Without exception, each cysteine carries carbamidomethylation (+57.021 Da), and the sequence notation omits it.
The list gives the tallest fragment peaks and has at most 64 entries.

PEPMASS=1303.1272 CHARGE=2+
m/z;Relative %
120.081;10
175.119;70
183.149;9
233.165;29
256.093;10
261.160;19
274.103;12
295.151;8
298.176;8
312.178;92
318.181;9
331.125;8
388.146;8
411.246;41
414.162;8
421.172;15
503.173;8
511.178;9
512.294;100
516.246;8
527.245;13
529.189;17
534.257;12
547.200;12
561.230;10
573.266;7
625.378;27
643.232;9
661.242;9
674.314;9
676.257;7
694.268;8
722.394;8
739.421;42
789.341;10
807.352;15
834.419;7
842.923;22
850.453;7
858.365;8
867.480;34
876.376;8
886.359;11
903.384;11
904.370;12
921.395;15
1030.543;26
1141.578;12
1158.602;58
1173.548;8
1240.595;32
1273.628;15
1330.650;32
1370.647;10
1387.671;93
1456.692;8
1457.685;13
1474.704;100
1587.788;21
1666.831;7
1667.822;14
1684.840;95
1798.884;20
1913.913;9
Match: LFGTDGTDNPLSGGDQYQNITVHR (99%)
Modified residues: none
Mass error: +7.4 ppm
Share of listed intensity explained: 87%
Cleavages seen: 20 of 23
Protein match: X-ray repair cross-complementing protein 5 (XRCC5, P13010)
Location: 58-81
Order not shown by the fragments: L1-F2, T4-D5, G6-T7
Identified fragments: 175.119 y_1 +R, 312.178 y_2 +H, 411.246 y_3 +V, 512.294 y_4 +T, 625.378 y_5 +I, 739.421 y_6 +N, 867.480 y_7 +Q, 1030.543 y_8 +Y, 1158.602 y_9 +Q, 1273.628 y_10 +D, 1330.650 y_11 +G, 1387.671 y_12 +G, 1474.704 y_13 +S, 1587.788 y_14 +L, 1684.840 y_15 +P, 842.923 y_15(2+), 1798.884 y_16 +N, 1913.913 y_17 +D, 261.160 b_2 +LF, 318.181 b_3 +G, 534.257 b_5 +TD, 807.352 b_8 +GTD, 921.395 b_9 +N, 295.151 y_2-17, 722.394 y_6-17, 850.453 y_7-17, 1141.578 y_9-17, 1370.647 y_12-17, 1456.692 y_13-18, 1457.685 y_13-17, 1666.831 y_15-18, 1667.822 y_15-17, 516.246 b_5-18, 573.266 b_6-18, 674.314 b_7-18, 789.341 b_8-18, 903.384 b_9-18, 904.370 b_9-17, 233.165 a_2, 256.093 internal GTD-18, 274.103 internal GTD, 298.176 internal PLS, 331.125 internal TDN, 388.146 internal GTDN, 421.172 internal FGTD, 527.245 internal PLSGGD, 120.081 Imm-F

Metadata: This one is from Homo sapiens. The sample: clinical group: histologically normal; time: fetal; material: liver; extract: basic reversed-phase peptide fractionation; method: basic reversed-phase fractionation, LTQ Orbitrap Elite; fraction: 32. Fragmentation type: HCD.